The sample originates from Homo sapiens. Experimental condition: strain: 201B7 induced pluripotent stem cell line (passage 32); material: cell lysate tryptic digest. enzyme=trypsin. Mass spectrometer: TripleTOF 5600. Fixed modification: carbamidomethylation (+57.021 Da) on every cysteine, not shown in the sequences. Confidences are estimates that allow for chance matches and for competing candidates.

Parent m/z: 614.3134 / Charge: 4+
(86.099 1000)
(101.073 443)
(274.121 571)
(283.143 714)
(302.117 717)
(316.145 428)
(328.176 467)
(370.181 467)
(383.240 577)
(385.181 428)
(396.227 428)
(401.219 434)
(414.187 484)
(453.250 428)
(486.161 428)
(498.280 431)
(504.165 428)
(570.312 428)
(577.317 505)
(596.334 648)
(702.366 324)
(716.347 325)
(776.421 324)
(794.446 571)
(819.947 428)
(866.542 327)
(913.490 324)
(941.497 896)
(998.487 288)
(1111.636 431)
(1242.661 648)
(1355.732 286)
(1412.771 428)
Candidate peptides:
1. DWSDLVTPQGIMGIFAKPDHVK: fairly high
Modifications: none
Formula: C112H172N28O32S
Monoisotopic mass: 2453.2413 Da
Mass error: -6.8 ppm
Matched intensity: 41%
Bonds covered: 8 of 21
Source protein: rRNA methyltransferase 3, mitochondrial (MRM3, Q9HC36)
Position in protein: 175-196
Species: Homo sapiens
Measured neutral mass: 2453.224 Da
Order not fixed by the main ion series: D1-W2, S3-D4, L5-Q9, G13-F15, A16-D19, H20-K22
Fragment matches:
- imm L/I, 86.099
- a2, 274.121
- b2, 302.117
- y3, 383.240
- b4-H2O, 486.161
- b4, 504.165
- y5-H2O, 577.317
- y7, 794.446
- y10, 1111.636
- y11, 1242.661
- y12, 1355.732
- y13, 1412.771